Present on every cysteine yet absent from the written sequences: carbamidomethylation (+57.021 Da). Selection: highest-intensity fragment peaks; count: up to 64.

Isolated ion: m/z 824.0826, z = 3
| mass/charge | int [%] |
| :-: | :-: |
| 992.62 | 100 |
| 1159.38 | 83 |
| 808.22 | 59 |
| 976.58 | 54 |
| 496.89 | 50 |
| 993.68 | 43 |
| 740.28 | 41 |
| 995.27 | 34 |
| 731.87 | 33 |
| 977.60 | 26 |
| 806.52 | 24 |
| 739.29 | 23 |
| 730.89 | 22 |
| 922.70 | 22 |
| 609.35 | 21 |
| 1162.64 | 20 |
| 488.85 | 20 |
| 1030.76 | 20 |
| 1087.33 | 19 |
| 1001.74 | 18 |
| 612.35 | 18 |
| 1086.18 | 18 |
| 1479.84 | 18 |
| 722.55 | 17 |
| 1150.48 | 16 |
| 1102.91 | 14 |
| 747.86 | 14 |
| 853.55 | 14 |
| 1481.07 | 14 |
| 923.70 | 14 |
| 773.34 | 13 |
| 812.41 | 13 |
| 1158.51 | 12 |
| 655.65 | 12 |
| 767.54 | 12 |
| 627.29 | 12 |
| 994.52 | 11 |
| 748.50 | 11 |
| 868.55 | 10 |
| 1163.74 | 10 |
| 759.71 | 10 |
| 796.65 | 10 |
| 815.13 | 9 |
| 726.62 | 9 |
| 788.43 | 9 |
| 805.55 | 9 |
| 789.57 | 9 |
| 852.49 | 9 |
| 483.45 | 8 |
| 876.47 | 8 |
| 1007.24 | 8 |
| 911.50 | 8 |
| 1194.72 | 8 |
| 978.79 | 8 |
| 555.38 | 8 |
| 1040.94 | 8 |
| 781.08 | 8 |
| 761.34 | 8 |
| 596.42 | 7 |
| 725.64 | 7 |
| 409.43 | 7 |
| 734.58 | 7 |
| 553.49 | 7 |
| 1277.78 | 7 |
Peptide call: GPP[Oxidation]GSAGSPGKDGLNGLP[Oxidation]GPIGPP[Oxidation]GP[Oxidation]R - 0.10; else GPP[Oxidation]GSAGSPGKDGLNGLP[Oxidation]GPIGP[Oxidation]P[Oxidation]GPR - 0.10; else GPP[Oxidation]GSAGSP[Oxidation]GKDGLNGLP[Oxidation]GPIGPP[Oxidation]GPR - 0.05; else none of these - 0.75
Neutral mass: 2469.226 Da
Peak identities (best match):
  555.38 y5
  612.35 y6
  725.64 y7
  992.62 y10
  496.89 y10^2+
  553.49 y11^2+
  1162.64 y12
  922.70 y19^2+
  1158.51 y25^2+
  483.45 b6
  627.29 b8
  1194.72 b14
  740.28 b17^2+
  796.65 b18^2+
  1007.24 b23^2+
  609.35 b8-H2O
  730.89 b17-H2O^2+
  993.68 y10 M+1
  1163.74 y12 M+1

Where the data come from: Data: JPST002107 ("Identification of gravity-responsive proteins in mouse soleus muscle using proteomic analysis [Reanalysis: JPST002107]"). Species: Mus musculus. Proteomic study of mouse soleus muscle under altered gravity (spaceflight, hypergravity and hindlimb unloading) to find gravity-responsive proteins linked to muscle and bone loss. Muscles from male C57BL/6J mice were analysed against matched controls, and soluble and insoluble protein fractions appear to have been measured separately. Experimental condition: strain: C57BL/6J; material: soleus muscle; treatment: hypergravity. Proteins were cut into peptides with trypsin. MS instrument: LTQ Orbitrap Elite. Fragments were measured at unit resolution, so match them within 0.5 m/z.